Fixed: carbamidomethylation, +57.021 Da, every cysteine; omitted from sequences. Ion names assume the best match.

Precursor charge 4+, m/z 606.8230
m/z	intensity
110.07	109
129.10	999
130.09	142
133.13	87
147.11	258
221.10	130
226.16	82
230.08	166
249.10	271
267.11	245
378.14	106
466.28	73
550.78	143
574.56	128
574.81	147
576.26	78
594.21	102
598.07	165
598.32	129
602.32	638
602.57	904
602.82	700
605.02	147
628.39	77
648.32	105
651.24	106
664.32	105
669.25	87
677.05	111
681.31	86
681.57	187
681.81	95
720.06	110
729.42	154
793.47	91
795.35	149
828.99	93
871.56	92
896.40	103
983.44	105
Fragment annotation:
110.07: Imm-H
129.10: y1-H2O
130.09: y1-NH3
147.11: y1
249.10: b2-H2O
267.11: b2
378.14: b3-H2O
574.56: y20++++
574.81: y20++++ M+1
576.26: b11-H2O++
594.21: b5-H2O
602.32: p-H2O++++
602.57: p-NH3++++
602.82: p-NH3++++ M+1
605.02: y16+++
628.39: y10++
651.24: b6-H2O
669.25: b6
677.05: y18+++
720.06: y19+++
729.42: y12++
793.47: y13++
828.99: y14++
871.56: y7
Candidate peptides:
1. EHETN[+0.9840]GVAKSDQKQEQLLLKK [high]
Precursor mass error: -1.1 ppm; Share of listed intensity explained: 76%; Organism: Homo sapiens; Measured neutral mass: 2423.263 Da; Stretches of unproven order: T4-N5, S10-D11, Q12-Q14, E15-K20

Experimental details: organism=Homo sapiens. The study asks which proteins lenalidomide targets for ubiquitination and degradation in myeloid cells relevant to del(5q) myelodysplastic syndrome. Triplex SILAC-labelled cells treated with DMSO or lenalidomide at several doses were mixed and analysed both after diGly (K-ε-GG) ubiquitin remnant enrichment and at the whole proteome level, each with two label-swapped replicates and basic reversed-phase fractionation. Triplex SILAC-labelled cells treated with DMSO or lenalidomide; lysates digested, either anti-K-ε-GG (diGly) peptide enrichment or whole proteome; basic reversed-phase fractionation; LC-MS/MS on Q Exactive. Recorded for this sample: extract: whole proteome; method: triplex SILAC (light/medium/heavy), basic reversed-phase fractionation, Q Exactive; silac mix: light lenalidomide 1 uM, medium lenalidomide 10 uM, heavy DMSO; fraction: 14. The protein sample was treated with trypsin for digestion. Acquired with HCD fragmentation.